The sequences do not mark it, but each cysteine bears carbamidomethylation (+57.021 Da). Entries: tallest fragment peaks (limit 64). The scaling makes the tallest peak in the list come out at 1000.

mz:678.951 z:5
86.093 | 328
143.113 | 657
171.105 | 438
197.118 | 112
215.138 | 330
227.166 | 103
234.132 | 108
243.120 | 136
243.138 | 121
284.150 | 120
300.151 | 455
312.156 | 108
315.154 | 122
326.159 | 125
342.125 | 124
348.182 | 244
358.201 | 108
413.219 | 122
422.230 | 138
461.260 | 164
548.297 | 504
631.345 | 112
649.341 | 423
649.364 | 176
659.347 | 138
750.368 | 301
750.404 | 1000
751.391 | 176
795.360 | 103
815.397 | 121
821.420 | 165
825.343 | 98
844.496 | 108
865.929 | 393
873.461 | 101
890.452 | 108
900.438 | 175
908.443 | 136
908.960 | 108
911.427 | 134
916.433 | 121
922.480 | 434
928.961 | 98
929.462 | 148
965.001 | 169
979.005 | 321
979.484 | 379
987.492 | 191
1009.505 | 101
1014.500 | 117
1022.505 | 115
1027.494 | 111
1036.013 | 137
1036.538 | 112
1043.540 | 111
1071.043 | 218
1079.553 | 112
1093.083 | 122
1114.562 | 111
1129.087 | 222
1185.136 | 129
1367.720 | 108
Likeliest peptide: GIEILTDMSRPVELSDRETLLNSATTSLNSK, probability 0.60; alternatively anything else, probability 0.40
Ions assigned: y3 (348.182); y4 (461.260); y5 (548.297); y6 (649.341); y7 (750.404); y9 (908.443); y10 (1022.505); b3 (300.151); b15^2+ (821.420); b21^2+ (1185.136); y6-H2O (631.345); y9-H2O (890.452); y21-H2O^2+ (1129.087); L/I immonium (86.093)

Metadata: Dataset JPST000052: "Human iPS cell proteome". The sample was sourced from Homo sapiens. Experimental condition: strain: 201B7 (induced pluripotent stem cell line); material: cells. The sample was digested using trypsin. Instrument | TripleTOF 5600.